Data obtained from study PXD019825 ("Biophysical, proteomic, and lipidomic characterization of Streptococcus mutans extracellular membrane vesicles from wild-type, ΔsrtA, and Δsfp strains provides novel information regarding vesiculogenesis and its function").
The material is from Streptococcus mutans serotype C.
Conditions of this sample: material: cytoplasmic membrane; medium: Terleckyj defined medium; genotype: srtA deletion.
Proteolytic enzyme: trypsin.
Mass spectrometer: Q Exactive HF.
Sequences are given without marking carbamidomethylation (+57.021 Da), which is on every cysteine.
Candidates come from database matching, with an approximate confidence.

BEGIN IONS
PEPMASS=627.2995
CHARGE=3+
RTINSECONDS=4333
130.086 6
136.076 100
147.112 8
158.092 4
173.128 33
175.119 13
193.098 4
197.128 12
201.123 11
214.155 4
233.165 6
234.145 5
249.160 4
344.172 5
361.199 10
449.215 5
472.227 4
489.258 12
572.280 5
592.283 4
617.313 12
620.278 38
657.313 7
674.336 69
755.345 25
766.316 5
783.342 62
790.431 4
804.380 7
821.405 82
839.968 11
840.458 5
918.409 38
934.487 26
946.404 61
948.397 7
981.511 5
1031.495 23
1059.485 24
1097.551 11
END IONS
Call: RYENGYYLFGQQWR (confidence 0.99)
Modifications: none
Formula: C88H118N24O23
Calculated mass: 1878.8802 Da
Matched intensity: 83%
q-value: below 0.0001
Residues whose order the peaks leave open: R1-E3, N4-G5
Peak assignments: 136.076 [immonium Y], 158.092 [y1-NH3], 175.119 [y1], 344.172 [y2-NH3], 361.199 [y2], 449.215 [b3], 472.227 [y3-NH3], 489.258 [y3], 592.283 [a5], 617.313 [y4], 620.278 [b5], 657.313 [y5-NH3], 674.336 [y5], 755.345 [a6], 766.316 [b6-NH3], 783.342 [b6], 804.380 [y6-NH3], 821.405 [y6], 918.409 [a7], 934.487 [y7], 946.404 [b7], 1031.495 [a8], 1059.485 [b8], 1097.551 [y8]